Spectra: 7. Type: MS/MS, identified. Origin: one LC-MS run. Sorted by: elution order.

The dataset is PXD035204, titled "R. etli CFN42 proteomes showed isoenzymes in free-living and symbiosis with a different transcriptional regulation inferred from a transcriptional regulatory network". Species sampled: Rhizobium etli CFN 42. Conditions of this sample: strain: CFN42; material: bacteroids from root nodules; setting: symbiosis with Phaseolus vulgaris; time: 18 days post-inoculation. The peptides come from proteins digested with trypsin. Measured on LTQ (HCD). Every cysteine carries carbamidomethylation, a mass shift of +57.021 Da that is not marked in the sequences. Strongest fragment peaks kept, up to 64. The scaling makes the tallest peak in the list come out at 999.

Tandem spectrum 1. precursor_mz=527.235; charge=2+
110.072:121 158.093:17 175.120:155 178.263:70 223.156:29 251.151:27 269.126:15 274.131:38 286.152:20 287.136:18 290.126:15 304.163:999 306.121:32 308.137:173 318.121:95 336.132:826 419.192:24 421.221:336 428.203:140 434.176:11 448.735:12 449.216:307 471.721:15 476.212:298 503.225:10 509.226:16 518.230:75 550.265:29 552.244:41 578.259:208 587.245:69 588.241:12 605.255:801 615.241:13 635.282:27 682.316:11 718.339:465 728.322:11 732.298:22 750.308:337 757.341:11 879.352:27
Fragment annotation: {"175.120": "y1+ +R", "304.163": "y2+ +E", "419.192": "y3+ +D", "476.212": "y4+ +G", "605.255": "y5+ +E", "718.339": "y6+ +I", "428.203": "y7++ +H", "471.721": "y8++ +S", "336.132": "b3+ +[Gln->pyro-Glu]-QSH", "449.216": "b4+ +I", "578.259": "b5+ +E", "635.282": "b6+ +G", "750.308": "b7+ +D", "879.352": "b8+ +E", "158.093": "y1-NH3+", "286.152": "y2-H2O+", "287.136": "y2-NH3+", "587.245": "y5-H2O+", "318.121": "b3-H2O+", "732.298": "b7-H2O+", "308.137": "a3+", "421.221": "a4+", "550.265": "a5+", "518.230": "precursor-H2O++", "223.156": "internal HI-CO", "251.151": "internal HI", "110.072": "imm. H"}
Peptide call: [Gln->pyro-Glu]-QSHIEGDER
Match confidence: confident
Explained intensity: 95%
Backbone bonds with an ion: 8 of 8

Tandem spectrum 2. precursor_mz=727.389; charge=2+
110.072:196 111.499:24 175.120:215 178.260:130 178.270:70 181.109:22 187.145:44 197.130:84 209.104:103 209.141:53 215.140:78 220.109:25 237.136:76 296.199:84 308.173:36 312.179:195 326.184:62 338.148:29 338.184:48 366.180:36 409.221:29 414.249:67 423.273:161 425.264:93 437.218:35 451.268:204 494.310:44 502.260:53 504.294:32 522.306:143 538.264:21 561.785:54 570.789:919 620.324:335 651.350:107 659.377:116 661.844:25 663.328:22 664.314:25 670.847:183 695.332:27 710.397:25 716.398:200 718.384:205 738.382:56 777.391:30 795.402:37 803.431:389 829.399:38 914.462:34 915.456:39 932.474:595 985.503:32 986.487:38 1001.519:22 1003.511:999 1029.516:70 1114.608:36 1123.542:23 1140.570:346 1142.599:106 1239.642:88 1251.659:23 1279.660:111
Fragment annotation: {"175.120": "y1+ +R", "312.179": "y2+ +H", "425.264": "y3+ +L", "659.377": "y5+ +PH", "716.398": "y6+ +G", "803.431": "y7+ +S", "932.474": "y8+ +E", "1003.511": "y9+ +A", "502.260": "y9++", "1140.570": "y10+ +H", "570.789": "y10++", "1239.642": "y11+ +V", "620.324": "y11++", "670.847": "y12++ +T", "215.140": "b2+ +IT", "451.268": "b4+ +VH", "522.306": "b5+ +A", "651.350": "b6+ +E", "738.382": "b7+ +S", "795.402": "b8+ +G", "1029.516": "b10+ +PH", "1142.599": "b11+ +L", "1279.660": "b12+ +H", "914.462": "y8-H2O+", "985.503": "y9-H2O+", "986.487": "y9-NH3+", "1123.542": "y10-NH3+", "561.785": "y10-H2O++", "661.844": "y12-H2O++", "197.130": "b2-H2O+", "296.199": "b3-H2O+", "504.294": "b5-H2O+", "777.391": "b8-H2O+", "187.145": "a2+", "423.273": "a4+", "494.310": "a5+", "1001.519": "a10+", "1114.608": "a11+", "1251.659": "a12+", "718.384": "precursor-H2O++", "181.109": "internal HA-CO", "209.104": "internal HA", "209.141": "internal VH-CO", "237.136": "internal VH", "308.173": "internal VHA", "338.148": "internal HAE", "338.184": "internal TVH", "409.221": "internal TVHA", "437.218": "internal VHAE", "110.072": "imm. H"}
Peptide call: ITVHAESGPHLHR
Match confidence: confident
Explained intensity: 92%
Backbone bonds with an ion: 11 of 12

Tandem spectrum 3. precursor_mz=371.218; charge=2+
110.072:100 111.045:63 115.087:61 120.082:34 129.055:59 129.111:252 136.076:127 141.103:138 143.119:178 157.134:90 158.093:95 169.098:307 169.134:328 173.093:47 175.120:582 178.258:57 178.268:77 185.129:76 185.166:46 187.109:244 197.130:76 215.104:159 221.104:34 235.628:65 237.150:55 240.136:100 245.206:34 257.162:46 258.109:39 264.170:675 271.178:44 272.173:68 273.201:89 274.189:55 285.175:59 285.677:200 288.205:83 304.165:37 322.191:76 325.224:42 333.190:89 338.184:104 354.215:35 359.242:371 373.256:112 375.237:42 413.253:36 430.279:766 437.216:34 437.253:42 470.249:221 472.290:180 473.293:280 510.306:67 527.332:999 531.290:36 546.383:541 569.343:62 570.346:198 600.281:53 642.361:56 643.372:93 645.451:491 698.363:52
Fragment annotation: {"175.120": "y1+ +R", "288.205": "y2+ +I", "359.242": "y3+ +A", "430.279": "y4+ +A", "527.332": "y5+ +P", "264.170": "y5++", "642.361": "y6+ +D", "215.104": "b2+ +VD", "158.093": "y1-NH3+", "271.178": "y2-NH3+", "413.253": "y4-NH3+", "510.306": "y5-NH3+", "187.109": "a2+", "141.103": "internal PA-CO", "157.134": "internal AI-CO", "169.098": "internal PA", "185.129": "internal AI", "240.136": "internal PAA"}
Peptide call: VDPAAIR
Match confidence: confident
Explained intensity: 49%
Backbone bonds with an ion: 6 of 6

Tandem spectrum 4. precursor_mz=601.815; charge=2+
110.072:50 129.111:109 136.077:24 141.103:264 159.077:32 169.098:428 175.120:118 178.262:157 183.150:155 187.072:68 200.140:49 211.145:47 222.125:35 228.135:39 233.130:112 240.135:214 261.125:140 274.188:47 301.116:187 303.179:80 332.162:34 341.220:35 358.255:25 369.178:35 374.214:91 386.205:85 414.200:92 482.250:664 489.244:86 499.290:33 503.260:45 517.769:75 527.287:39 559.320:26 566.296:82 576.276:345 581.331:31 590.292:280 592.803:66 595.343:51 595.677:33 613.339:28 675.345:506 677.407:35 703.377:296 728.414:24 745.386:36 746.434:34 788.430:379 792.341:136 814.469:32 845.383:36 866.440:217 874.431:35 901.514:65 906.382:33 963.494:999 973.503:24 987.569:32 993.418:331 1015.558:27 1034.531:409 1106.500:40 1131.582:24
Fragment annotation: {"175.120": "y1+ +R", "303.179": "y2+ +Q", "374.214": "y3+ +A", "503.260": "y4+ +E", "590.292": "y5+ +S", "703.377": "y6+ +L", "866.440": "y7+ +Y", "963.494": "y8+ +P", "482.250": "y8++", "1034.531": "y9+ +A", "517.769": "y9++", "1131.582": "y10+ +P", "566.296": "y10++", "169.098": "b2+ +AP", "240.135": "b3+ +A", "613.339": "b6+ +PYL", "222.125": "b3-H2O+", "141.103": "a2+", "233.130": "internal PY-CO", "261.125": "internal PY", "332.162": "internal APY", "136.077": "imm. Y"}
Peptide call: APAPYLSEAQR
Match confidence: confident
Explained intensity: 56%
Backbone bonds with an ion: 10 of 10
Looks chimeric with: GENLLVSGEQR (2+, m/z 601.31): b2+ 187.072, b3+ 301.116, b4+ 414.200, y4+ 489.244, b5+ 527.287, y5+ 576.276, y6+ 675.345, y7+ 788.430, y8+ 901.514, y9+ 1015.558

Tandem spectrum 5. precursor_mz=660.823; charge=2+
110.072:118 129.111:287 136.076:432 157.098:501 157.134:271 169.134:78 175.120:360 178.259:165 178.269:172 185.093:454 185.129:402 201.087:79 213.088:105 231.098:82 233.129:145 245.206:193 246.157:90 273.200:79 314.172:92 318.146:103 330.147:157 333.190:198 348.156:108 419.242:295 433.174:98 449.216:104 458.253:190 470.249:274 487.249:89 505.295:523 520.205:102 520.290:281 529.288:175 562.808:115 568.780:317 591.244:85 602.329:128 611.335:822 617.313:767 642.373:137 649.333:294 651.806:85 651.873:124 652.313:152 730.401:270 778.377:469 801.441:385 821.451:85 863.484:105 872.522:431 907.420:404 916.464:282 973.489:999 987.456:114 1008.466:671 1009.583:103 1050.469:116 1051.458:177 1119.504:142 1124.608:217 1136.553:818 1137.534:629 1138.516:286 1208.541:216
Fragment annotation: {"175.120": "y1+ +R", "246.157": "y2+ +A", "333.190": "y3+ +S", "470.249": "y4+ +H", "617.313": "y5+ +F", "730.401": "y6+ +L", "801.441": "y7+ +A", "916.464": "y8+ +D", "973.489": "y9+ +G", "487.249": "y9++", "1136.553": "y10+ +Y", "568.780": "y10++", "185.093": "b2+ +SP", "348.156": "b3+ +Y", "520.205": "b5+ +GD", "591.244": "b6+ +A", "330.147": "b3-H2O+", "157.098": "a2+", "652.313": "precursor-NH3++", "318.146": "internal PYG", "433.174": "internal PYGD", "110.072": "imm. H", "136.076": "imm. Y"}
Peptide call: SPYGDALFHSAR
Match confidence: confident
Explained intensity: 43%
Backbone bonds with an ion: 10 of 11
Looks chimeric with: LAETEEETPFR (2+, m/z 661.32): b2+ 185.129, b3+ 314.172, y3+ 419.242, y4+ 520.290, y5+ 649.333, y6+ 778.377, y7+ 907.420, y8+ 1008.466, y10+ 1208.541

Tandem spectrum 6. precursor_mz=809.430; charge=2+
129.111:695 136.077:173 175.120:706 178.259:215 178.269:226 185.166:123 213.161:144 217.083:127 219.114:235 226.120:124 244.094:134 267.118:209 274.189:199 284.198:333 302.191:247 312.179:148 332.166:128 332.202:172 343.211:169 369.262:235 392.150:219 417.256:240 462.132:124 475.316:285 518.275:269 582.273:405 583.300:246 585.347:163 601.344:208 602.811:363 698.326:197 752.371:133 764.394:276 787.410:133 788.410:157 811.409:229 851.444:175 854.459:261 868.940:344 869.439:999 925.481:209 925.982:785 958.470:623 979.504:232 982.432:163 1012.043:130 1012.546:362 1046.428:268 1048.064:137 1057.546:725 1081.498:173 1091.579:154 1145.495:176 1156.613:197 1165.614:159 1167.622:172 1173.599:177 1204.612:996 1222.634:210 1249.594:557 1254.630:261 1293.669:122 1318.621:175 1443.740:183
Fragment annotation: {"175.120": "y1+ +R", "764.394": "y6+", "1249.594": "y10+", "213.161": "b2+ +VL", "369.262": "b3+ +R", "854.459": "b7+", "1167.622": "b10+ +ELA", "1443.740": "b12+ +FE", "185.166": "a2+"}
Peptide call: VLRPICDELAFER
Match confidence: probable
Explained intensity: 15%
Backbone bonds with an ion: 5 of 12

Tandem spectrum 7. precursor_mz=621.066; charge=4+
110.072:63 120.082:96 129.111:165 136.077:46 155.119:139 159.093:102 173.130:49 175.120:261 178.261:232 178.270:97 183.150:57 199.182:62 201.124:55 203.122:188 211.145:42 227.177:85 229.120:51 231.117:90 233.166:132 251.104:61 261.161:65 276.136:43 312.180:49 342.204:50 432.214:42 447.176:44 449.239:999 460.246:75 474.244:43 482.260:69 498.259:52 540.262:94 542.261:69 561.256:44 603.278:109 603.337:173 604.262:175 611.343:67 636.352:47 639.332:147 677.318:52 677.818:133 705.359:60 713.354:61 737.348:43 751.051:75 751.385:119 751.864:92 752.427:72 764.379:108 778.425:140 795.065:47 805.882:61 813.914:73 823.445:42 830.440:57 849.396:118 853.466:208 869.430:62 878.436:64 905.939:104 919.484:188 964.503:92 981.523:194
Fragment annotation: {"175.120": "y1+ +R", "636.352": "y5+", "919.484": "y7+ +PW", "460.246": "y7++", "737.348": "y12++", "805.882": "y13++ +H", "849.396": "y14++ +S", "905.939": "y15++ +I", "751.051": "y19+++", "231.117": "b2+ +VM", "713.354": "b13++", "203.122": "a2+", "342.204": "internal IDL", "110.072": "imm. H", "120.082": "imm. F", "159.093": "imm. W", "751.385": "y19+++ isotope"}
Peptide call: VMIDLVISHSSDQHPWFVQSR
Match confidence: probable
Explained intensity: 26%
Backbone bonds with an ion: 9 of 20
Looks chimeric with: IFQTLVAYMR (2+, m/z 621.34): b2+ 261.161, y4+ 540.262, y5+ 639.332, y7+ 853.466, y8+ 981.523